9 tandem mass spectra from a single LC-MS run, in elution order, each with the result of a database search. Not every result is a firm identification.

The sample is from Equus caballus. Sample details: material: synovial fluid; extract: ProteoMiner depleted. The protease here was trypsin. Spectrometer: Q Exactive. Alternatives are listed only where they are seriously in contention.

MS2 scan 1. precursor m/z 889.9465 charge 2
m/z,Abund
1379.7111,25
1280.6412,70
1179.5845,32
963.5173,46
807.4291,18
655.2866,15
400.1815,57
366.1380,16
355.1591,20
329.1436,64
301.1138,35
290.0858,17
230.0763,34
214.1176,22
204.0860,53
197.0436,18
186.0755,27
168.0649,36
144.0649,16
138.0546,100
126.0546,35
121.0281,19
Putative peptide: VNDAVTTDGVQTTRSSK
Match confidence: probable, 90%
Precursor mass error: -1.2 ppm
Share of listed intensity explained: 52%
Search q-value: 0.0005
Order not fixed by the main ion series: V1-N2, T7-D8, G9-V10, Q11-K17
Assignments:
m/z 807.4291: y7
m/z 963.5173: y9
m/z 1179.5845: y11
m/z 1280.6412: y12
m/z 1379.7111: y13
m/z 214.1176: b2
m/z 329.1436: b3
m/z 400.1815: b4
m/z 230.0763: int(ND)
m/z 301.1138: int(NDA)

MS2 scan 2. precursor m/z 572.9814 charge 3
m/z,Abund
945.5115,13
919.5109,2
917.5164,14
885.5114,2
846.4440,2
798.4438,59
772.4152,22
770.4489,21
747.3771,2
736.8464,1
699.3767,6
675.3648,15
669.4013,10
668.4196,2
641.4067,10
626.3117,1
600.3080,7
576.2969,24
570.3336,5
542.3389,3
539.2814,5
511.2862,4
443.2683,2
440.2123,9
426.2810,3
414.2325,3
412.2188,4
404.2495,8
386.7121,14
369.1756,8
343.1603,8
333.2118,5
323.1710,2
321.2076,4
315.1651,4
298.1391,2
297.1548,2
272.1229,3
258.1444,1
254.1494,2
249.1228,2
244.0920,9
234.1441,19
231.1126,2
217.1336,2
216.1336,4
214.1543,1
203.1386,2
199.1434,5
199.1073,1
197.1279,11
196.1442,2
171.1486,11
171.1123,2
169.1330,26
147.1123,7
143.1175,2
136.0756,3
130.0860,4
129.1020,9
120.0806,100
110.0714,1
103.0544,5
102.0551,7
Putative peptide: VVARGSVEFPVGDAVSK
Match confidence: confident, 99%
Precursor mass error: +1.0 ppm
Share of listed intensity explained: 87%
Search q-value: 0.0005
Protein: C4a anaphylatoxin (LOC100059239, A0A9L0R7H5)
Position in protein: 913-929
Order not fixed by the main ion series: A3-R4, G5-S6, G12-D13
Assignments:
m/z 147.1123: y1
m/z 234.1441: y2
m/z 333.2118: y3
m/z 404.2495: y4
m/z 576.2969: y6
m/z 675.3648: y7
m/z 772.4152: y8
m/z 386.7121: y8 2+
m/z 199.1434: b2
m/z 426.2810: b4
m/z 570.3336: b6
m/z 669.4013: b7
m/z 798.4438: b8
m/z 945.5115: b9
m/z 129.1020: y1-H2O
m/z 130.0860: y1-NH3
m/z 216.1336: y2-H2O
m/z 171.1486: a2
m/z 542.3389: a6
m/z 641.4067: a7
m/z 770.4489: a8
m/z 917.5164: a9
m/z 143.1175: int(VA-CO)
m/z 169.1330: int(PV-CO)
m/z 171.1123: int(VA)
m/z 197.1279: int(PV)
m/z 244.0920: int(GDA)
m/z 254.1494: int(PVG)
m/z 258.1444: int(AVS)
m/z 272.1229: int(VGD)
m/z 343.1603: int(VGDA)
m/z 369.1756: int(PVGD)
m/z 440.2123: int(PVGDA)
m/z 539.2814: int(PVGDAV)
m/z 102.0551: imm. E
m/z 120.0806: imm. F

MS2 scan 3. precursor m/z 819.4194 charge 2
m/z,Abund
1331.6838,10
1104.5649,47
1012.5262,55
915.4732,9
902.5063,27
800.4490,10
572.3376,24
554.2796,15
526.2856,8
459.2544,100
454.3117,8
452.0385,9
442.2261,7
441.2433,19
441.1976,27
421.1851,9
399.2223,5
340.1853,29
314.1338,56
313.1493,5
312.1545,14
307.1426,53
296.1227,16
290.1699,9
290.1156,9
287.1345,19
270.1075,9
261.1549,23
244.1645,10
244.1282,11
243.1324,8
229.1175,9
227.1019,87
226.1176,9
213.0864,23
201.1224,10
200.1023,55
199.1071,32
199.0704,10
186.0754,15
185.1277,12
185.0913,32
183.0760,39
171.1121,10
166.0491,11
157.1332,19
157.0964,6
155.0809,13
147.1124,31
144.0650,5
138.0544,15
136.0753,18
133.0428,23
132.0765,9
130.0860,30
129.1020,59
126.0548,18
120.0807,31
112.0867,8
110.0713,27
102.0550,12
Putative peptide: AILRYGLDSDLNC(+57.02)K
Match confidence: confident, 99%
Precursor mass error: -0.0 ppm
Share of listed intensity explained: 27%
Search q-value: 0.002
Order not fixed by the main ion series: A1-I2, L3-R4, Y5-D8, S9-D10
Assignments:
m/z 147.1124: y1
m/z 307.1426: y2
m/z 421.1851: y3
m/z 185.1277: b2
m/z 454.3117: b4
m/z 902.5063: b8
m/z 1104.5649: b10
m/z 1331.6838: b12
m/z 129.1020: y1-H2O
m/z 130.0860: y1-NH3
m/z 290.1156: y2-NH3
m/z 157.1332: a2
m/z 112.0867: imm. R-NH3
m/z 133.0428: imm. C(cam)
m/z 136.0753: imm. Y

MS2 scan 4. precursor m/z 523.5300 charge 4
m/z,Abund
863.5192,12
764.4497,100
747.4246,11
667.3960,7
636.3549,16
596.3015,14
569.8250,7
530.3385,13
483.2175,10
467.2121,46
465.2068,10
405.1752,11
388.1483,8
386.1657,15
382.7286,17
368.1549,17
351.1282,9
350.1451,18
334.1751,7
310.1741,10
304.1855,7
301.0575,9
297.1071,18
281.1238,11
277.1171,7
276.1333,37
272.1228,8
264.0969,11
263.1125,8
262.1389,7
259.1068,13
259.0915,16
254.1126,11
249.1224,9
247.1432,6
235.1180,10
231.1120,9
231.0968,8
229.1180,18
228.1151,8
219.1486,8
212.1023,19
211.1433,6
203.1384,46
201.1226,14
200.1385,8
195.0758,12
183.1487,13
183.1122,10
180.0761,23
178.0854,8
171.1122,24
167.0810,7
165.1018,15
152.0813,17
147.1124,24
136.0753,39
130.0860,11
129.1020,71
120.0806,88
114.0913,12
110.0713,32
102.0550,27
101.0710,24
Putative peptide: NPSSPIVEEFQVPHNRLK
Match confidence: confident, 99%
Precursor mass error: +0.0 ppm
Share of listed intensity explained: 51%
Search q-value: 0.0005
Protein: Complement C1s subcomponent (C1S, A0A9L0SXE9)
Position in protein: 111-128
Order not fixed by the main ion series: N1-P2, V7-E9, F10-Q11, N15-L17
Assignments:
m/z 147.1124: y1
m/z 530.3385: y4
m/z 667.3960: y5
m/z 764.4497: y6
m/z 382.7286: y6 2+
m/z 863.5192: y7
m/z 569.8250: y9 2+
m/z 212.1023: b2
m/z 386.1657: b4
m/z 483.2175: b5
m/z 596.3015: b6
m/z 129.1020: y1-H2O
m/z 130.0860: y1-NH3
m/z 200.1385: y3-NH3 2+
m/z 747.4246: y6-NH3
m/z 195.0758: b2-NH3
m/z 281.1238: b3-H2O
m/z 368.1549: b4-H2O
m/z 465.2068: b5-H2O
m/z 254.1126: int(PSS-H2O)
m/z 272.1228: int(PSS)
m/z 405.1752: int(EFQ)
m/z 101.0710: imm. Q
m/z 102.0550: imm. E
m/z 110.0713: imm. H
m/z 120.0806: imm. F

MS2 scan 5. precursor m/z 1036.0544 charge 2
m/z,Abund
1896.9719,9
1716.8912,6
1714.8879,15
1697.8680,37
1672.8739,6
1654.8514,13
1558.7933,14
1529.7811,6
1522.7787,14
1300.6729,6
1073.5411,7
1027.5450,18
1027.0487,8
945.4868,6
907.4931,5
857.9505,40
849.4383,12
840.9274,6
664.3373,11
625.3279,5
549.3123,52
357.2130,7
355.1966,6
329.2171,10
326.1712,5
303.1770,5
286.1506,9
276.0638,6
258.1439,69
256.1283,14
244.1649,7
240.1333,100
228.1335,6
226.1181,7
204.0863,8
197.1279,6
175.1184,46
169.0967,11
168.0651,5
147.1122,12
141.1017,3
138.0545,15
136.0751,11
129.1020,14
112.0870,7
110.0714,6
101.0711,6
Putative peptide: GSLVPASAANLQAARDFVQR
Match confidence: probable, 90%
Precursor mass error: -1.3 ppm
Share of listed intensity explained: 79%
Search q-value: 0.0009
Protein: Inter-alpha-trypsin inhibitor heavy chain H1 (ITIH1, A0A9L0S1S1)
Position in protein: 341-360
Order not fixed by the main ion series: G1-L3, P5-R15, F17-V18
Assignments:
m/z 175.1184: y1
m/z 303.1770: y2
m/z 549.3123: y4
m/z 664.3373: y5
m/z 1714.8879: y16
m/z 857.9505: y16 2+
m/z 907.4931: y17 2+
m/z 258.1439: b3
m/z 357.2130: b4
m/z 1522.7787: b16
m/z 1896.9719: b19
m/z 286.1506: y2-NH3
m/z 945.4868: y8-NH3
m/z 1073.5411: y9-NH3
m/z 1300.6729: y11-NH3
m/z 1529.7811: y14-NH3
m/z 1697.8680: y16-NH3
m/z 849.4383: y16-NH3 2+
m/z 240.1333: b3-H2O
m/z 329.2171: a4
m/z 1027.0487: precursor-H2O 2+
m/z 1027.5450: precursor-NH3 2+
m/z 141.1017: int(PA-CO)
m/z 169.0967: int(PA)
m/z 197.1279: int(VP)
m/z 228.1335: int(NL)
m/z 256.1283: int(PAS)
m/z 355.1966: int(VPAS)
m/z 101.0711: imm. Q
m/z 112.0870: imm. R-NH3

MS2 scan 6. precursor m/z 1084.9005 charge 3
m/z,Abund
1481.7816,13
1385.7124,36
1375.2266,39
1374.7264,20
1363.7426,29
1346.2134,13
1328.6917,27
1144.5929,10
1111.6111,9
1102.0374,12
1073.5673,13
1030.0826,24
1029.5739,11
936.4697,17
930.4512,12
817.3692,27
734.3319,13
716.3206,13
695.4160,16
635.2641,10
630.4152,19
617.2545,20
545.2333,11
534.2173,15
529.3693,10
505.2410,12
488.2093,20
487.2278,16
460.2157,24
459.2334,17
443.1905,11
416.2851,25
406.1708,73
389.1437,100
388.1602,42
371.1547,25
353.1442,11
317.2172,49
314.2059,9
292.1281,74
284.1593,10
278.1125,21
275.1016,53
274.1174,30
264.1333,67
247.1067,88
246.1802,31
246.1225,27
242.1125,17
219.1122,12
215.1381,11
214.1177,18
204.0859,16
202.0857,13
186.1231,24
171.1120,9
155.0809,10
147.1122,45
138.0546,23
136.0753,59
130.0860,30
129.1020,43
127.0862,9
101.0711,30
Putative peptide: QYNVGPSASQYPLRSLQPGSEYTVTLVAVK
Match confidence: probable, 90%
Precursor mass error: -0.9 ppm
Share of listed intensity explained: 72%
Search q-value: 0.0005
Protein: Fibronectin (FN1, Q28377)
Position in protein: 1041-1070
Order not fixed by the main ion series: Q1-Y2, P6-Y11, P12-Q17, P18-V24
Assignments:
m/z 147.1122: y1
m/z 246.1802: y2
m/z 317.2172: y3
m/z 416.2851: y4
m/z 529.3693: y5
m/z 630.4152: y6
m/z 1363.7426: y13
m/z 1029.5739: y19 2+
m/z 1346.2134: y25 2+
m/z 1374.7264: y26 2+
m/z 292.1281: b2
m/z 406.1708: b3
m/z 505.2410: b4
m/z 129.1020: y1-H2O
m/z 130.0860: y1-NH3
m/z 274.1174: b2-H2O
m/z 275.1016: b2-NH3
m/z 388.1602: b3-H2O
m/z 389.1437: b3-NH3
m/z 487.2278: b4-H2O
m/z 488.2093: b4-NH3
m/z 545.2333: b5-NH3
m/z 936.4697: b17-H2O 2+
m/z 101.0711: a1
m/z 264.1333: a2
m/z 127.0862: int(GP-CO)
m/z 155.0809: int(GP)
m/z 171.1120: int(VA)
m/z 186.1231: int(NV-CO)
m/z 214.1177: int(NV)
m/z 215.1381: int(TL)
m/z 242.1125: int(GPS)
m/z 278.1125: int(YN)
m/z 314.2059: int(VTL)
m/z 371.1547: int(PGSE)
m/z 534.2173: int(PGSEY)
m/z 635.2641: int(PGSEYT)
m/z 695.4160: int(PLRSLQ)
m/z 136.0753: imm. Y
m/z 1030.0826: y19 2+ M+1
m/z 1375.2266: y26 2+ M+1

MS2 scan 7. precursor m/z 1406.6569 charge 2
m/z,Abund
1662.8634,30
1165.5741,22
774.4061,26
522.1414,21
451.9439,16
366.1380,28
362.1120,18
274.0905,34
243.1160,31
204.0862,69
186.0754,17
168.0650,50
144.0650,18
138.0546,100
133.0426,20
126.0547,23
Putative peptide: C(+57.02)SNC(+57.02)LETAVDGELVVLYDVNREEK
Match confidence: possible, 60%
Could also be: something unlisted [possible, 40%]
Assignments:
m/z 774.4061: y6
m/z 1165.5741: y9
m/z 1662.8634: y14
m/z 362.1120: b3
m/z 522.1414: b4
m/z 133.0426: a1

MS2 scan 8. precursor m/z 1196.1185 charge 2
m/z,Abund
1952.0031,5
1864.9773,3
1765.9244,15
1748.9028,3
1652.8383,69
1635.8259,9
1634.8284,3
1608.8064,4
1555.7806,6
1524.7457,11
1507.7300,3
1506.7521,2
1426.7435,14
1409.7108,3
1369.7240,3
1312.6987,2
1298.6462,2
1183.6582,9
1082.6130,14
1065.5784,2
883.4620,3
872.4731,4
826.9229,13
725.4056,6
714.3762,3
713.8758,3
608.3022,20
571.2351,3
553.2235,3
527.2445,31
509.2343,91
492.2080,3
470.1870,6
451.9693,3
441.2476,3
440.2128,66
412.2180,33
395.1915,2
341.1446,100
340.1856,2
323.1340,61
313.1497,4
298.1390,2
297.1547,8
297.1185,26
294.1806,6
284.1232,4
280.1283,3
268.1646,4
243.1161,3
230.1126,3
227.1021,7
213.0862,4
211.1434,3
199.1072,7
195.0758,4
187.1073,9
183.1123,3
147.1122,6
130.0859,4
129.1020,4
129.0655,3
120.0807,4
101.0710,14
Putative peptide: (-17.03)-QTQVSVLPEGGETPLFRQFFK
Match confidence: confident, 99%
Precursor mass error: -1.9 ppm
Share of listed intensity explained: 89%
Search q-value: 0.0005
Protein: Gelsolin (GSN, Q28372)
Position in protein: 323-343
Order not fixed by the main ion series: Q1-T2, P14-L15, R17-Q18
Assignments:
m/z 147.1122: y1
m/z 294.1806: y2
m/z 441.2476: y3
m/z 725.4056: y5
m/z 872.4731: y6
m/z 1082.6130: y8
m/z 1183.6582: y9
m/z 1312.6987: y10
m/z 1369.7240: y11
m/z 1426.7435: y12
m/z 713.8758: y12 2+
m/z 1555.7806: y13
m/z 1652.8383: y14
m/z 826.9229: y14 2+
m/z 1765.9244: y15
m/z 883.4620: y15 2+
m/z 1864.9773: y16
m/z 213.0862: b2
m/z 341.1446: b3
m/z 440.2128: b4
m/z 527.2445: b5
m/z 129.1020: y1-H2O
m/z 130.0859: y1-NH3
m/z 1065.5784: y8-NH3
m/z 1409.7108: y12-NH3
m/z 1634.8284: y14-H2O
m/z 1635.8259: y14-NH3
m/z 1748.9028: y15-NH3
m/z 195.0758: b2-H2O
m/z 323.1340: b3-H2O
m/z 509.2343: b5-H2O
m/z 608.3022: b6-H2O
m/z 313.1497: a3
m/z 412.2180: a4
m/z 187.1073: int(VS)
m/z 199.1072: int(TP)
m/z 211.1434: int(LP)
m/z 227.1021: int(PE)
m/z 230.1126: int(TQ)
m/z 284.1232: int(PEG)
m/z 340.1856: int(LPE)
m/z 470.1870: int(PEGGE)
m/z 571.2351: int(PEGGET)
m/z 101.0710: imm. Q
m/z 120.0807: imm. F
m/z 714.3762: y12 2+ M+1

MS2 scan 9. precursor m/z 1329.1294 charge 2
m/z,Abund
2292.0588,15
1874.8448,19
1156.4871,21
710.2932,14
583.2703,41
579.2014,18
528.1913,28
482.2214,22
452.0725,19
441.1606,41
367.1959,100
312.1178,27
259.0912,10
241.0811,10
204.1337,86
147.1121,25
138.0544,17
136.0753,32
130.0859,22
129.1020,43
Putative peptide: (-17.03)-QAEESC(+57.02)LQNLASRYLQTVTDYGK
Match confidence: probable, 90%
Precursor mass error: +0.1 ppm
Share of listed intensity explained: 83%
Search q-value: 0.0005
Protein: Apolipoprotein A-II (APOA2, P83704)
Position in protein: 1-23
Order not fixed by the main ion series: Q1-E3, C6-L10, A11-V18
Assignments:
m/z 147.1121: y1
m/z 204.1337: y2
m/z 367.1959: y3
m/z 482.2214: y4
m/z 583.2703: y5
m/z 312.1178: b3
m/z 441.1606: b4
m/z 528.1913: b5
m/z 1156.4871: b10
m/z 129.1020: y1-H2O
m/z 130.0859: y1-NH3
m/z 241.0811: int(EE-H2O)
m/z 259.0912: int(EE)
m/z 136.0753: imm. Y